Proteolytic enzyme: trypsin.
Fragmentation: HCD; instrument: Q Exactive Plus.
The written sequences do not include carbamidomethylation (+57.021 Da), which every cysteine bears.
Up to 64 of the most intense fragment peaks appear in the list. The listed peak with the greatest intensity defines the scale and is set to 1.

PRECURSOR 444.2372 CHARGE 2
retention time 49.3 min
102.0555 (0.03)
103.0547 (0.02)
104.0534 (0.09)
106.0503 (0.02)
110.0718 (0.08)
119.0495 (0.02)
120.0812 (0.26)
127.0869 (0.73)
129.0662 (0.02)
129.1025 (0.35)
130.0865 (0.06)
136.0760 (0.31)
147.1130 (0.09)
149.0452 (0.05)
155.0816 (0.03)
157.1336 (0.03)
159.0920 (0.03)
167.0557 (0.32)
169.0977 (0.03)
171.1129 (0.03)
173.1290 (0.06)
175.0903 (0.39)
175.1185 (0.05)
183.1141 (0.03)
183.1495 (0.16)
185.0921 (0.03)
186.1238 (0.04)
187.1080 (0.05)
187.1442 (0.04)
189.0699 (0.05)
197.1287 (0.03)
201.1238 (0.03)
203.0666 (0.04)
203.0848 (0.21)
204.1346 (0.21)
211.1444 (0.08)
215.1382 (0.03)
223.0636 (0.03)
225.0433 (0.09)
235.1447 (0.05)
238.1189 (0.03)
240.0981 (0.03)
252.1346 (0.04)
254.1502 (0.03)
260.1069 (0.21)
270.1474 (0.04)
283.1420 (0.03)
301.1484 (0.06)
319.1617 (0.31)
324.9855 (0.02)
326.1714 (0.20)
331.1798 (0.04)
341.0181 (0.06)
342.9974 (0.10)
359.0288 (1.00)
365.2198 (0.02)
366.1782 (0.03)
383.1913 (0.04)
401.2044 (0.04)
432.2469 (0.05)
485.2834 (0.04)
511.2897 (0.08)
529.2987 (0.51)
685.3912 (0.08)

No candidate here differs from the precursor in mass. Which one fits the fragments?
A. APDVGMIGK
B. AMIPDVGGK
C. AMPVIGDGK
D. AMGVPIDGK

The answer is AMGVPIDGK, option D.

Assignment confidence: 0.99
Matched peaks: 529.2987 y(5), 175.0903 a(2), 129.1025 y(1)-18, 319.1617 y(3), 203.0848 b(2), 204.1346 y(2), 260.1069 b(3), 326.1714 internal PID, 104.0534 imm M, 147.1130 y(1), 685.3912 y(7), 511.2897 y(5)-18, 130.0865 y(1)-17, 301.1484 y(3)-18, 187.1080 y(2)-17, 432.2469 y(4), 383.1913 internal PIDG, 186.1238 y(2)-18, 254.1502 internal GVP